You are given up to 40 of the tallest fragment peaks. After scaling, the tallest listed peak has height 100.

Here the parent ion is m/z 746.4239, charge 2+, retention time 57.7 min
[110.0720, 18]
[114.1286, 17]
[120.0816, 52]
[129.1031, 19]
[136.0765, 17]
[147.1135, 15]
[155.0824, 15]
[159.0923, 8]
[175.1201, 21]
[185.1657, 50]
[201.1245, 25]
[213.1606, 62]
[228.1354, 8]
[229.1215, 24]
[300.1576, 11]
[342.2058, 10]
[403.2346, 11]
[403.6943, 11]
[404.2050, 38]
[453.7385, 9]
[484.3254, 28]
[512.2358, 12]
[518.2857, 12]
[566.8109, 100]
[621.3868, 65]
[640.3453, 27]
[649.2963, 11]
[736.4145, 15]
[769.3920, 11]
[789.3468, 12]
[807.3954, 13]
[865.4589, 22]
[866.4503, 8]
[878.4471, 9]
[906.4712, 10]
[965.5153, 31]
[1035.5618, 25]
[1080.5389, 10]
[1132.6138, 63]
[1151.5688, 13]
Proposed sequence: VLFPGIEDHPVLR (99%)
Precursor error: +5.8 ppm; Share of listed intensity explained: 65%; Cleavages seen: 8 of 12; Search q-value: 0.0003; Precursor neutral mass: 1490.833 Da; Stretches of unproven order: V1-L2, G5-I6, P10-L12
Fragment assignments:
[110.0720, 18] (imm. H)
[114.1286, 17] (n/a)
[120.0816, 52] (imm. F)
[129.1031, 19] (n/a)
[136.0765, 17] (n/a)
[147.1135, 15] (n/a)
[155.0824, 15] (int. PG)
[159.0923, 8] (n/a)
[175.1201, 21] (y1)
[185.1657, 50] (a2)
[201.1245, 25] (n/a)
[213.1606, 62] (b2)
[228.1354, 8] (n/a)
[229.1215, 24] (n/a)
[300.1576, 11] (int. GIE)
[342.2058, 10] (n/a)
[403.2346, 11] (n/a)
[403.6943, 11] (n/a)
[404.2050, 38] (n/a)
[453.7385, 9] (n/a)
[484.3254, 28] (y4)
[512.2358, 12] (int. PGIED)
[518.2857, 12] (y9++)
[566.8109, 100] (y10++)
[621.3868, 65] (y5)
[640.3453, 27] (y11++)
[649.2963, 11] (int. PGIEDH)
[736.4145, 15] (y6)
[769.3920, 11] (n/a)
[789.3468, 12] (n/a)
[807.3954, 13] (n/a)
[865.4589, 22] (y7)
[866.4503, 8] (n/a)
[878.4471, 9] (n/a)
[906.4712, 10] (n/a)
[965.5153, 31] (n/a)
[1035.5618, 25] (y9)
[1080.5389, 10] (n/a)
[1132.6138, 63] (y10)
[1151.5688, 13] (n/a)

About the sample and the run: Species in the dataset: Mus musculus and Rattus norvegicus. Digestion enzyme: trypsin. Tandem mass spectra were obtained by HCD.